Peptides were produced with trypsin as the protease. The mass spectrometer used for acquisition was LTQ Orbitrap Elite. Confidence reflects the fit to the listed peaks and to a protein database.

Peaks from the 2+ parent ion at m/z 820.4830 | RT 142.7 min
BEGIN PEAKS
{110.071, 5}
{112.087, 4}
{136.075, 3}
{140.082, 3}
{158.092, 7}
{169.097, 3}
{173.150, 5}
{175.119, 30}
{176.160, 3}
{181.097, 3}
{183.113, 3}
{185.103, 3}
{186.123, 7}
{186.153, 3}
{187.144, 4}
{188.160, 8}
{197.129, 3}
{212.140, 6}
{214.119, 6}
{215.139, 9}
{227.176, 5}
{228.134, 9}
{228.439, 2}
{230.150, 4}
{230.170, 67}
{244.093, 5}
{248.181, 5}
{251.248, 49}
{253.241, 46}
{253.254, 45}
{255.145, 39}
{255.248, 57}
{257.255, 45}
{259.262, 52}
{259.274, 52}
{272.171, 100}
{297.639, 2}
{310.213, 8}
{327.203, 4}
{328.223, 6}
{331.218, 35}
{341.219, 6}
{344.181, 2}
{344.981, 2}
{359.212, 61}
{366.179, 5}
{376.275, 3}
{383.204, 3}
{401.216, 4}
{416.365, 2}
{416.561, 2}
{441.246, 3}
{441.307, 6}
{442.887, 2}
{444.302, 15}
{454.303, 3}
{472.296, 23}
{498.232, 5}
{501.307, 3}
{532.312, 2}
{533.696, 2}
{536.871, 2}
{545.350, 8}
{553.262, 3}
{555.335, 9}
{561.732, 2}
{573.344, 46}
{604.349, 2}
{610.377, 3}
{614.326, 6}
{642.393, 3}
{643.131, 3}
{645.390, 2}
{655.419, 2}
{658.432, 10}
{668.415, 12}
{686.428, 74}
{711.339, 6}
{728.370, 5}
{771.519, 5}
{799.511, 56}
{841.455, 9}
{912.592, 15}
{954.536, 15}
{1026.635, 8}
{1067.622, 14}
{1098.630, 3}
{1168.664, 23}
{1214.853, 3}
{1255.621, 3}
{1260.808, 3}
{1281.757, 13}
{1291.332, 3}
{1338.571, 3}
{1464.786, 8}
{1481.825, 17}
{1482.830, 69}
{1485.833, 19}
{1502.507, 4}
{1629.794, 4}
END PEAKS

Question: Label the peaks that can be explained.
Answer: 175.119 -> y1+; 272.171 -> y2+; 401.216 -> y3+; 614.326 -> y5+; 728.370 -> y6+; 841.455 -> y7+; 954.536 -> y8+; 1067.622 -> y9+; 1168.664 -> y10+; 1281.757 -> y11+; 359.212 -> b1+; 472.296 -> b2+; 573.344 -> b3+; 686.428 -> b4+; 799.511 -> b5+; 912.592 -> b6+; 1026.635 -> b7+; 158.092 -> y1-NH3+; 255.145 -> y2-NH3+; 383.204 -> y3-H2O+; 498.232 -> y4-NH3+; 711.339 -> y6-NH3+; 555.335 -> b3-H2O+; 668.415 -> b4-H2O+; 331.218 -> a1+; 444.302 -> a2+; 545.350 -> a3+; 658.432 -> a4+; 771.519 -> a5+; 186.123 -> int NV-CO; 187.144 -> int IT-CO; 197.129 -> int IT-H2O; 214.119 -> int NV; 215.139 -> int IT; 227.176 -> int LI; 228.134 -> int IN; 244.093 -> int NE; 310.213 -> int ITL-H2O; 327.203 -> int INV; 328.223 -> int ITL; 341.219 -> int IIN; 441.246 -> int INVN; 441.307 -> int ITLI; 454.303 -> int LIIN; 112.087 -> immonium R-NH3; 230.170 -> cleaved tag

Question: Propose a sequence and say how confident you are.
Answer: [TMT6plex]-EITLIINVNEPR, 99%

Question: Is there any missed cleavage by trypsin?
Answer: None.